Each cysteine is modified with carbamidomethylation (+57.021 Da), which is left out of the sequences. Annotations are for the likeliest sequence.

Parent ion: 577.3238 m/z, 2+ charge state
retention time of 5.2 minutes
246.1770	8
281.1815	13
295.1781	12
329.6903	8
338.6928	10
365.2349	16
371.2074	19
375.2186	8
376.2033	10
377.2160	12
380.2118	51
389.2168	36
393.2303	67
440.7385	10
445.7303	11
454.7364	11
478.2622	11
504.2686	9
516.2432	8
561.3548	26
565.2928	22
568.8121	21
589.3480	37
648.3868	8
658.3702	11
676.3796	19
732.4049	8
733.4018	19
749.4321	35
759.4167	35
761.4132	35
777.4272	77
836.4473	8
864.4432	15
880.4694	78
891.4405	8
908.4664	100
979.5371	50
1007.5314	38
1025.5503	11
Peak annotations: y2 at 246.1770, b5^2 at 295.1781, b6-H2O^2 at 329.6903, b6^2 at 338.6928, a3 at 365.2349, b3-H2O at 375.2186, b3-NH3 at 376.2033, y3 at 377.2160, b7-H2O^2 at 380.2118, b7^2 at 389.2168, b3 at 393.2303, b8-H2O^2 at 445.7303, b8^2 at 454.7364, y4 at 478.2622, b9^2 at 504.2686, internal PVSTM at 516.2432, a5 at 561.3548, y5 at 565.2928, p-NH3^2 at 568.8121, b5 at 589.3480, a6 at 648.3868, b6-H2O at 658.3702, b6 at 676.3796, a7 at 749.4321, b7-H2O at 759.4167, y7 at 761.4132, b7 at 777.4272, a8 at 880.4694, b8-NH3 at 891.4405, b8 at 908.4664, a9 at 979.5371, b9 at 1007.5314
ID: RVHPVSTMVK, confident
Modifications: none; Calculated mass: 1152.6437 Da; Matched intensity: 90%; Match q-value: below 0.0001; Observed mass: 1152.633 Da; Residues the ladder does not order: R1-H3, P4-V5

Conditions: For digestion, trypsin was used. MS used: timsTOF Pro.